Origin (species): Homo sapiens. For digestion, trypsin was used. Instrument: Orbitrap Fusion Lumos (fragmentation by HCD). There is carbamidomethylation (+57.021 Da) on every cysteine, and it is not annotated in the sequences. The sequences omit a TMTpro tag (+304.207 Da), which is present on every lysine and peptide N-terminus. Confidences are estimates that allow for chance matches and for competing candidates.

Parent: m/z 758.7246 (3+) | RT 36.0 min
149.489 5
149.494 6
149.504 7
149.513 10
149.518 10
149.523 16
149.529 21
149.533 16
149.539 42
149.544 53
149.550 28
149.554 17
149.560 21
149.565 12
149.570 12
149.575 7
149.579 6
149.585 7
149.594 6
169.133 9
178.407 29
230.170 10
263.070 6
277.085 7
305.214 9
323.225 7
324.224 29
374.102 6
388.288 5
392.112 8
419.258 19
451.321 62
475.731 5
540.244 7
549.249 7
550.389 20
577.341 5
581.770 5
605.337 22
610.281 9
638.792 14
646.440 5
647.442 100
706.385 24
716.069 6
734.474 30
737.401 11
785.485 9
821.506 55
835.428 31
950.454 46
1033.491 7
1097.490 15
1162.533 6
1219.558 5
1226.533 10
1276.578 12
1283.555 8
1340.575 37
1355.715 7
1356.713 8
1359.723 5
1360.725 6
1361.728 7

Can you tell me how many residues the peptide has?
15 residues long.

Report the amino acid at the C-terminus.
Residue: lysine (K).

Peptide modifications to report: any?
Yes, this peptide has oxidation on M6.

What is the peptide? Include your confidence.
NWTEDM[Oxidation]EGGISSPVK
Probability correct: 99%

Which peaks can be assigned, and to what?
647.442: y_3 | 451.321: y_1 | 821.506: y_5 | 950.454: b_5 | 1340.575: b_9 | 835.428: b_4 | 734.474: y_4 | 324.224: y_3^2 | 706.385: b_3 | 605.337: b_2 | 550.389: y_2 | 419.258: b_1 | 1097.490: b_6 | 1276.578: b_9-CH4SO | 1226.533: b_7 | 305.214: whole tag | 1283.555: b_8 | 392.112: internal-EDM[Oxidation] | 277.085: internal-M[Oxidation]E | 1033.491: b_6-CH4SO | 1162.533: b_7-CH4SO | 263.070: internal-DM[Oxidation] | 374.102: internal-EDM[Oxidation]-H2O | 577.341: a_2 | 1219.558: b_8-CH4SO